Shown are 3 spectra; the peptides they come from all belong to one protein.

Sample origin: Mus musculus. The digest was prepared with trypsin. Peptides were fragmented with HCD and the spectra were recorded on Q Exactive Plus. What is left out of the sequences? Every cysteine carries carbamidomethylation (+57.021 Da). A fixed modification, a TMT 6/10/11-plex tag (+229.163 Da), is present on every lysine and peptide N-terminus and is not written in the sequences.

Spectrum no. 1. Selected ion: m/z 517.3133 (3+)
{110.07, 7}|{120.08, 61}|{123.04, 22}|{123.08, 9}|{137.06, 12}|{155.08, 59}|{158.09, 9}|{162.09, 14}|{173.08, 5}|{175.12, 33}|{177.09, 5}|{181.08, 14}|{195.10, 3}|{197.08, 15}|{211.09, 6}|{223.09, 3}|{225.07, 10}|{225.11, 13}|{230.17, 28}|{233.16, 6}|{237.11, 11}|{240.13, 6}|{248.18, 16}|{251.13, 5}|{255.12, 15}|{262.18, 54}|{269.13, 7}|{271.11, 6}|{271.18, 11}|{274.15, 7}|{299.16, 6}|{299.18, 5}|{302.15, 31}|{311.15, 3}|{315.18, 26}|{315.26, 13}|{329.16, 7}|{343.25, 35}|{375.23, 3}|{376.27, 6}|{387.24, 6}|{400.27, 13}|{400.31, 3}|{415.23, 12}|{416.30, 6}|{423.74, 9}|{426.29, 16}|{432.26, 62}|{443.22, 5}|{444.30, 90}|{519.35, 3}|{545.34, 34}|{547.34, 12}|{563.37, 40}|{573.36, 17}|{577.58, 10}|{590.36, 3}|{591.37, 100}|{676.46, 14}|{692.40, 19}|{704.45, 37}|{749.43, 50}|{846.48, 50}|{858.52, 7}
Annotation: 175.12 (y1 +R), 375.23 (y3 +SL), 432.26 (y4 +G), 545.34 (y5 +I), 692.40 (y6 +F), 749.43 (y7 +G), 846.48 (y8 +P), 423.74 (y8++), 343.25 (b1 +L), 444.30 (b2 +T), 591.37 (b3 +F), 704.45 (b4 +I), 858.52 (b6 +PG), 158.09 (y1-NH3), 271.18 (y2-NH3), 415.23 (y4-NH3), 426.29 (b2-H2O), 573.36 (b3-H2O), 315.26 (a1), 416.30 (a2), 563.37 (a3), 676.46 (a4), 155.08 (int. PG), 302.15 (int. PGF), 120.08 (Imm-F), 230.17 (whole tag)
Best hit: LTFIPGFIGSLR, probability 99%

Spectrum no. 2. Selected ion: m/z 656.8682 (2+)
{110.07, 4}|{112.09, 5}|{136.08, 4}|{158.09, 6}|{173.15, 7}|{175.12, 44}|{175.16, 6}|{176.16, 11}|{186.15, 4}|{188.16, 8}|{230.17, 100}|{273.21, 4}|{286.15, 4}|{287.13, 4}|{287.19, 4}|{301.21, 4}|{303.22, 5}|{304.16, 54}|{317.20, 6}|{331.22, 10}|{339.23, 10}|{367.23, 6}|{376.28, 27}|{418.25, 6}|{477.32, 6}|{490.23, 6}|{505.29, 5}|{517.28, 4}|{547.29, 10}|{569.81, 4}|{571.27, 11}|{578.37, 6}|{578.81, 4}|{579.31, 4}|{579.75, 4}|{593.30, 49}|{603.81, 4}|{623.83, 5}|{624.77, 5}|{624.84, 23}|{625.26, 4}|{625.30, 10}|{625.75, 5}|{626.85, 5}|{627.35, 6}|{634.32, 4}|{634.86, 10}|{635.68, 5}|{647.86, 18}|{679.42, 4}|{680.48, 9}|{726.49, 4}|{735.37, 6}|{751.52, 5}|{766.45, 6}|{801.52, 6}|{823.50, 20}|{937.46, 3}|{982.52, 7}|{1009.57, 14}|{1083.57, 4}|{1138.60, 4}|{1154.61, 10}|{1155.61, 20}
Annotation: 376.28 (y1 +K), 477.32 (y2 +T), 578.37 (y3 +T), 679.42 (y4 +T), 766.45 (y5 +S), 982.52 (y7 +SE), 331.22 (b1 +T), 418.25 (b2 +S), 547.29 (b3 +E), 634.32 (b4 +S), 735.37 (b5 +T), 937.46 (b7 +TT), 303.22 (a1), 647.86 (parent-H2O++), 230.17 (whole tag)
Best hit: TSESTTTK, probability 99%

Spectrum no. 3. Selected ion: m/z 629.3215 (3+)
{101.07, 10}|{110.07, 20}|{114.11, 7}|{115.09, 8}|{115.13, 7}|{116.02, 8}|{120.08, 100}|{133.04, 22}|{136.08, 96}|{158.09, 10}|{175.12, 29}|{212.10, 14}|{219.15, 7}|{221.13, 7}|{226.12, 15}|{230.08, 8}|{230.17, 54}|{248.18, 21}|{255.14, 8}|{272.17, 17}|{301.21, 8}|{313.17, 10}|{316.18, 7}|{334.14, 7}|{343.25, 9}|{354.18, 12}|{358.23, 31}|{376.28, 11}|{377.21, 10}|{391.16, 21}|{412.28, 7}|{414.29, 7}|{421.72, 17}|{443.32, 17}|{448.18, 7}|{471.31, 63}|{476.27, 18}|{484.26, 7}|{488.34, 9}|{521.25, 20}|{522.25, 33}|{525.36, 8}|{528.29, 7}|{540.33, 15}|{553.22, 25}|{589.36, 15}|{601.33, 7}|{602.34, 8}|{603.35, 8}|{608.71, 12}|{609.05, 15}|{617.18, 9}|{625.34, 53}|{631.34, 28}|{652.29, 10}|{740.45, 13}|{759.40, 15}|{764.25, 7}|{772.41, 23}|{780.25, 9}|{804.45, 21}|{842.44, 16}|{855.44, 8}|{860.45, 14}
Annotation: 175.12 (y1 +R), 272.17 (y2 +P), 528.29 (y4 +QQ), 625.34 (y5 +P), 313.17 (y5++), 772.41 (y6 +F), 377.21 (b1 +M(+15.99)), 476.27 (b2 +V), 589.36 (b3 +L), 804.45 (b5 +TN), 158.09 (y1-NH3), 255.14 (y2-NH3), 855.44 (y7-CH4SO), 412.28 (b2-CH4SO), 525.36 (b3-CH4SO), 740.45 (b5-CH4SO), 354.18 (int. PQQ), 101.07 (Imm-Q), 120.08 (Imm-F), 136.08 (Imm-Y), 230.17 (whole tag)
Best hit: M(+15.99)VLTNYM(+15.99)FPQQPR, probability 99%

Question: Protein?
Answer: Erbin (Erbin, Q80TH2).

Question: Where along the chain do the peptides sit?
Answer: LTFIPGFIGSLR (219-230), MVLTNYMFPQQPR (420-432), TSESTTTK (535-542).

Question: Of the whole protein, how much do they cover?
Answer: 2%, that is 33 of 1402 residues.